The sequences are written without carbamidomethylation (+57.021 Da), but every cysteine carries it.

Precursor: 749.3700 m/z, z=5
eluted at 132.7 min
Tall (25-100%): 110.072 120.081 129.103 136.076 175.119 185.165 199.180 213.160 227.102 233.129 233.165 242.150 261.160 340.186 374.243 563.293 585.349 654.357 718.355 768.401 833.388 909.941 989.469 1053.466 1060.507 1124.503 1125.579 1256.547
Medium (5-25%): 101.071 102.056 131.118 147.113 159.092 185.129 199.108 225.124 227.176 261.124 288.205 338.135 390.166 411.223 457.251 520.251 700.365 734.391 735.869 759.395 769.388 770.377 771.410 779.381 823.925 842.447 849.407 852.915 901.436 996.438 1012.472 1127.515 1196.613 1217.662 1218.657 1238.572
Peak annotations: [(175.119, "y1 +R"), (457.251, "y4 +GPQ"), (585.349, "y5 +K"), (700.365, "y6 +D"), (771.410, "y7 +A"), (842.447, "y8 +A"), (1125.579, "y10 +PW"), (563.293, "y10++"), (1196.613, "y11 +A"), (768.401, "y14++ +PEL"), (770.377, "b8"), (735.869, "b14++"), (779.381, "b15++ +S"), (852.915, "b16++ +F"), (909.941, "b17++ +N"), (759.395, "y14-H2O++"), (823.925, "y15-H2O++"), (199.108, "b2-NH3"), (901.436, "b17-NH3++"), (340.186, "int(PEL)"), (390.166, "int(PYE)"), (411.223, "int(PELA)"), (101.071, "imm. Q"), (102.056, "imm. E"), (120.081, "imm. F"), (136.076, "imm. Y"), (159.092, "imm. W")]
Top candidate: KSSPAQGNRQESTVSFNPYEPELAPWAADKGPQR
Certainty: strong
Other candidates: none
Chemical formula: C163H248N48O54; Calculated monoisotopic mass: 3741.8135 Da; Matched intensity: 40%; Taxon: Homo sapiens

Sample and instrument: Sample from Homo sapiens. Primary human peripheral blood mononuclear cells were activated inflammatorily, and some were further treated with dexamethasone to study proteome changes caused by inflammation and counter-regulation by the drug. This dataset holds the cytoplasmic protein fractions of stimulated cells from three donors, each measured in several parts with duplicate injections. Sample details: material: peripheral blood mononuclear cells; treatment: inflammatory stimulation; extract: cytoplasmic protein fraction; method: Q Exactive, shotgun LC-MS/MS. The proteins had been digested by trypsin. Note that fragmentation was by HCD.